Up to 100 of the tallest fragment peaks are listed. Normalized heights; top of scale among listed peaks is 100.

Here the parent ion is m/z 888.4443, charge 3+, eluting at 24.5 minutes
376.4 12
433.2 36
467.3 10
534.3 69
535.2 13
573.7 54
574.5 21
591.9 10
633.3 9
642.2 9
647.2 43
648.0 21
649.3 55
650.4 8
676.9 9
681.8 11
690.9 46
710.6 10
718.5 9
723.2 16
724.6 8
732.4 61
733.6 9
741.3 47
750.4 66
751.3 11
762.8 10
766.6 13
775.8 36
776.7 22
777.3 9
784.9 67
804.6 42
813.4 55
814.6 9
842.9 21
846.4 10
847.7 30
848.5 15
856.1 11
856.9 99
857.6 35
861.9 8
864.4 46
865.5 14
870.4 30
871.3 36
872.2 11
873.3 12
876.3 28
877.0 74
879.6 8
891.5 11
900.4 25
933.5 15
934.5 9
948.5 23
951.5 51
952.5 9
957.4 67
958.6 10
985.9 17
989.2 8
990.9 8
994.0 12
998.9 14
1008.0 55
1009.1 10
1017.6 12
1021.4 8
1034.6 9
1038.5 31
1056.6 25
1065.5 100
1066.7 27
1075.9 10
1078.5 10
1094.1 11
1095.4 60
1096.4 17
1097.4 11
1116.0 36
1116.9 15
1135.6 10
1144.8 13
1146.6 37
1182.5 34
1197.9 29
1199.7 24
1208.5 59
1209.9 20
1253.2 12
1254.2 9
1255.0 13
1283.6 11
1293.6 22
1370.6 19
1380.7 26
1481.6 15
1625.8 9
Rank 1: TK[+229.1629]SC[+125.0477]SGVEFSTSGSSNTDTGK[+229.1629] (0.80); K[+229.1629]TSC[+125.0477]SGVEFSTSGSSNTDTGK[+229.1629] (0.10)
The peaks leave doubt about the order of one residue pair.
Peaks accounted for (best match): 433.2 y2, 534.3 y3, 649.3 y4, 750.4 y5, 864.4 y6, 951.5 y7, 1038.5 y8, 1095.4 y9, 1182.5 y10, 591.9 y10(2+), 1283.6 y11, 642.2 y11(2+), 1370.6 y12, 873.3 y15(2+), 1017.6 b7, 1146.6 b8, 573.7 b8(2+), 1293.6 b9, 647.2 b9(2+), 1380.7 b10, 690.9 b10(2+), 741.3 b11(2+), 784.9 b12(2+), 1625.8 b13, 813.4 b13(2+), 856.9 b14(2+), 957.4 b16(2+), 1008.0 b17(2+), 1065.5 b18(2+), 1116.0 b19(2+), 1144.8 b20(2+), 846.4 y6-H2O, 933.5 y7-H2O, 1021.4 y8-NH3, 1078.5 y9-NH3, 1094.1 y19-H2O(2+), 681.8 b10-H2O(2+), 804.6 b13-H2O(2+), 891.5 b15-H2O(2+), 948.5 b16-H2O(2+), 1056.6 b18-H2O(2+), 1135.6 b20-H2O(2+), 900.4 b15(2+) or b6-H2O, 535.2 y3 M+1, 650.4 y4 M+1, 751.3 y5 M+1, 865.5 y6 M+1, 952.5 y7 M+1, 1096.4 y9 M+1

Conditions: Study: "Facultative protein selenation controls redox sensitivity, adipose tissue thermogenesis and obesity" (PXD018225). The sample derives from Mus musculus. Proteins were proteolysed with trypsin. Fragmentation was carried out by CID, with LTQ Orbitrap Velos as the instrument. The fragment scans are low resolution (about ±0.5 m/z).